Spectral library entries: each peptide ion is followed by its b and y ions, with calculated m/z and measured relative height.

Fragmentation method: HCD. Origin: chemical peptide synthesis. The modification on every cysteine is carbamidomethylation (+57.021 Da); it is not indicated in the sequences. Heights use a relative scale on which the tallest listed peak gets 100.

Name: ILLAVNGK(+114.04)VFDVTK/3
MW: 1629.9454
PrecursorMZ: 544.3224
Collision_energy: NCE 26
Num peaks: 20
147.11 3 y1
227.18 31 b2
248.16 5 y2
340.26 4 b3
347.23 2 y3
411.30 2 b4
462.26 2 y4
475.77 2 y7^2
504.28 3 y8^2
561.30 7 y9^2
609.32 10 y5
610.84 16 y10^2
646.35 25 y11^2
702.90 100 y12^2
708.39 10 y6
759.44 28 y13^2
950.53 2 y7
1007.55 9 y8
1121.59 9 y9
1220.66 2 y10

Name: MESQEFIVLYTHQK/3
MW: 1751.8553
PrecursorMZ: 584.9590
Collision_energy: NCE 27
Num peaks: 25
147.11 2 y1
261.09 36 b2
275.17 7 y2
338.67 2 y5^2
348.12 1 b3
395.22 13 y6^2
412.23 9 y3
444.75 8 y7^2
476.18 3 b4
501.29 2 y8^2
513.28 25 y4
574.83 4 y9^2
639.35 10 y10^2
676.34 58 y5
703.38 8 y11^2
746.89 100 y12^2
752.29 18 b6
789.43 68 y6
811.41 48 y13^2
865.38 15 b7
888.49 62 y7
964.44 7 b8
1001.58 20 y8
1148.65 15 y9
1277.69 12 y10

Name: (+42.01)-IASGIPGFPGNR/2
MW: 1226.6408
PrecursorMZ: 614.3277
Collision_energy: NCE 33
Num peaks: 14
175.12 3 y1
227.14 17 b2
314.17 3 b3
371.19 16 b4
372.69 9 y7^2
443.24 13 y4
484.28 2 b5
590.30 2 y5
647.33 4 y6
744.38 100 y7
857.46 2 y8
914.48 4 y9
1001.52 2 y10
1072.55 1 y11

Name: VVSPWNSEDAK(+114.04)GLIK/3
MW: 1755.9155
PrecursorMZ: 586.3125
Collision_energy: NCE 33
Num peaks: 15
147.11 50 y1
199.14 92 b2
260.20 34 y2
286.18 22 b3
430.30 40 y4
672.44 25 y5
687.85 25 y11^2
736.38 93 y12^2
743.48 27 y6
779.90 100 y13^2
858.50 45 y7
987.55 37 y8
1074.58 66 y9
1188.62 84 y10
1374.70 29 y11

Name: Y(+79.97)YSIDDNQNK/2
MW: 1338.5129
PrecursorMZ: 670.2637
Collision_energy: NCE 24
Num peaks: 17
147.11 4 y1
261.16 6 y2
389.21 2 y3
407.10 40 b2
467.22 2 y8^2
494.13 23 b3
503.26 6 y4
548.75 6 y9^2
607.22 2 b4
618.28 12 y5
722.24 2 b5
733.31 62 y6
837.27 1 b6
846.40 31 y7
933.43 100 y8
1079.37 2 b8
1096.49 2 y9

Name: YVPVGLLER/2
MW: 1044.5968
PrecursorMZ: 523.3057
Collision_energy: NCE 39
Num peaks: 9
175.12 19 y1
263.14 5 b2
304.16 2 y2
392.24 11 y7^2
417.25 8 y3
530.33 5 y4
587.35 100 y5
686.42 45 y6
783.47 82 y7

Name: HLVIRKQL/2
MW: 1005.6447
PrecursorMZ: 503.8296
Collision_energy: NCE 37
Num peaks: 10
132.10 4 y1
251.15 43 b2
350.22 5 b3
374.25 3 b6^2
388.26 3 y3
438.28 2 b7^2
544.36 6 y4
657.44 19 y5
756.51 100 y6
869.59 68 y7